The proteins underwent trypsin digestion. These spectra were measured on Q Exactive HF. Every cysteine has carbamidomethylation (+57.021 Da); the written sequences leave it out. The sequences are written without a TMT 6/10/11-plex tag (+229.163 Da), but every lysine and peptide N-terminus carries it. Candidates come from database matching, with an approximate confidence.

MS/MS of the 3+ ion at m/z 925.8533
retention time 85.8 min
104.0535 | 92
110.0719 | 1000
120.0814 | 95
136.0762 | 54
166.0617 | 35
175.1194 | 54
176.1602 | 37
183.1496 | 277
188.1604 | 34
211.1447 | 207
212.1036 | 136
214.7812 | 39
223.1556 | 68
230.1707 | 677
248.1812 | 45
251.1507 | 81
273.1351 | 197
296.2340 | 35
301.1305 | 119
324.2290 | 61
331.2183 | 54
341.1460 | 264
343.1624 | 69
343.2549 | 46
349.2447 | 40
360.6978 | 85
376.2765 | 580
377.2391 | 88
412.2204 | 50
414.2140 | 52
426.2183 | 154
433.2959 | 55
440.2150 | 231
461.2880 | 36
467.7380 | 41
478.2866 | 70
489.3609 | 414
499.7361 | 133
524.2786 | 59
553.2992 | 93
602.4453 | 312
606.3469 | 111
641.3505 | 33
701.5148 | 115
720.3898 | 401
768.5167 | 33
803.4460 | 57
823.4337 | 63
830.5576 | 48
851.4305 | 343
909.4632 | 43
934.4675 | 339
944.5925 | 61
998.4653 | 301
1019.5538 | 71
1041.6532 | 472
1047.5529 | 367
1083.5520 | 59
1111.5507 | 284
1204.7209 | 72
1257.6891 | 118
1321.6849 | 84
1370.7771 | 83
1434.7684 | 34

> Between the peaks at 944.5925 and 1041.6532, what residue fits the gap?
Spacing 97.0607 -> proline (P), residue mass 97.0528.

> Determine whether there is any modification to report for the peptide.
The answer is yes: oxidation on M6.

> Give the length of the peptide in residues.
Its length is 19 residues.

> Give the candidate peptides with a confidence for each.
FTQNMM[+15.9949]LPIIHYPNEVIIK
Confidence in the match: near certain, 99%

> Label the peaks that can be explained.
- 104.0535: M immonium
- 110.0719: H immonium
- 120.0814: F immonium
- 136.0762: Y immonium
- 183.1496: int LP-CO
- 211.1447: int LP
- 212.1036: int PN
- 223.1556: int IH-CO
- 230.1707: cleaved tag
- 251.1507: int IH
- 273.1351: int HY-CO
- 301.1305: int HY
- 324.2290: int LPI
- 341.1460: int PNE
- 343.1624: int NEV
- 349.2447: a(1)
- 376.2765: y(1)
- 377.2391: b(1)
- 414.2140: int IHY
- 440.2150: int PNEV
- 461.2880: int PIIH
- 478.2866: b(2)
- 489.3609: y(2)
- 553.2992: int PNEVI
- 602.4453: y(3)
- 606.3469: b(3)
- 701.5148: y(4)
- 720.3898: b(4)
- 823.4337: a(5)
- 830.5576: y(5)
- 851.4305: b(5)
- 934.4675: b(6)-CH4SO
- 944.5925: y(6)
- 998.4653: b(6)
- 1041.6532: y(7)
- 1047.5529: b(7)-CH4SO
- 1083.5520: a(7)
- 1111.5507: b(7)
- 1204.7209: y(8)
- 1257.6891: b(9)-CH4SO
- 1321.6849: b(9)
- 1370.7771: b(10)-CH4SO
- 1434.7684: b(10)

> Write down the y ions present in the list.
y1, y2, y3, y4, y5, y6, y7 and y8.